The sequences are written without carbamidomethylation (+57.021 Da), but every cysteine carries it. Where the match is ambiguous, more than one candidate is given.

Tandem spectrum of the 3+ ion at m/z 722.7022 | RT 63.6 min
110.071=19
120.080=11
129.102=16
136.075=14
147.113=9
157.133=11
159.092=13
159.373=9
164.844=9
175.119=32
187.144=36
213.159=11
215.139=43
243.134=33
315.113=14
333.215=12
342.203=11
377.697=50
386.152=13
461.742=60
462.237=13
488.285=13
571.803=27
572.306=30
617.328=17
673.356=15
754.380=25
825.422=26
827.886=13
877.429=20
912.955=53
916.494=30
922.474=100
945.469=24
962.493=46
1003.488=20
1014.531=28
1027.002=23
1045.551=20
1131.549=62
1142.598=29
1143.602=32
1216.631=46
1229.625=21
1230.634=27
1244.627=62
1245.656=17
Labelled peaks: 175.119 y1 | 488.285 y4 | 617.328 y5 | 754.380 y6 | 377.697 y6^2 | 825.422 y7 | 922.474 y8 | 461.742 y8^2 | 877.429 y16^2 | 912.955 y17^2 | 962.493 y18^2 | 1027.002 y19^2 | 243.134 b2 | 342.203 b3 | 1003.488 b9 | 1131.549 b11 | 1244.627 b12 | 215.139 a2 | 1216.631 a12 | 110.071 immonium H | 120.080 immonium F
ID: LEVAGDRFDAGLPAHEEALR (0.99)
Modifications: none | Chemical formula: C94H148N28O31 | Theoretical neutral mass: 2165.0865 Da | Share of listed intensity explained: 61% | Organism: Toxoplasma gondii | Order taken from the database: G5-D9, A10-G11, E17-L19

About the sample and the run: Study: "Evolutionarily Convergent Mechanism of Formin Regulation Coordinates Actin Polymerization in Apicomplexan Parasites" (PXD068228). Sample species: Toxoplasma gondii ME49. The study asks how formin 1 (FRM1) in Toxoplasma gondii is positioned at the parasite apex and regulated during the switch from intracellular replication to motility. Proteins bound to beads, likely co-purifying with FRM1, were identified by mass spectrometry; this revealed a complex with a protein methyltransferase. Experimental condition: strain: ME49; extract: in-gel tryptic digest. Digest: trypsin. Acquisition was done on Orbitrap Eclipse.